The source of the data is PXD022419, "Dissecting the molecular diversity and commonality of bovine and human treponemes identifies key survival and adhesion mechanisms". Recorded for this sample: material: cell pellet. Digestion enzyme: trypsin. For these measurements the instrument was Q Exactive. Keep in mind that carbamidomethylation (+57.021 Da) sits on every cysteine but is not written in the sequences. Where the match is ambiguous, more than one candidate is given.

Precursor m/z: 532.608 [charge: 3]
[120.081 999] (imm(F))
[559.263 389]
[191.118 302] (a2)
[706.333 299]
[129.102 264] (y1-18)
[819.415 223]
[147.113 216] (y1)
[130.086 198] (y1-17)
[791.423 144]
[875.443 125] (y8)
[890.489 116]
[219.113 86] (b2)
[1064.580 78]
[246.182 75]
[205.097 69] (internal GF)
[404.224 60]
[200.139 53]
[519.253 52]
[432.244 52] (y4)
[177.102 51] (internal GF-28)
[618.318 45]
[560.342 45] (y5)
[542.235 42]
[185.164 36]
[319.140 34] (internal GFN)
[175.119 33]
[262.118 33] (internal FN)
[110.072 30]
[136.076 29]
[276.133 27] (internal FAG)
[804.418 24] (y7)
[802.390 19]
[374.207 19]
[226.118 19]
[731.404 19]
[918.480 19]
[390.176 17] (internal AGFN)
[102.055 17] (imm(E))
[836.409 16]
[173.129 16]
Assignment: AFAGFNIAEDKGLDK
Match confidence: 90%
Mods: none
Formula: C72H110N18O23
Calculated monoisotopic mass: 1594.7991 Da
Matched intensity: 58%
Bond coverage: 6 of 14
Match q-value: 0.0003
Neutral mass: 1594.802 Da
Residues whose order the peaks leave open: A1-F2, A3-I7, E9-D10, G12-D14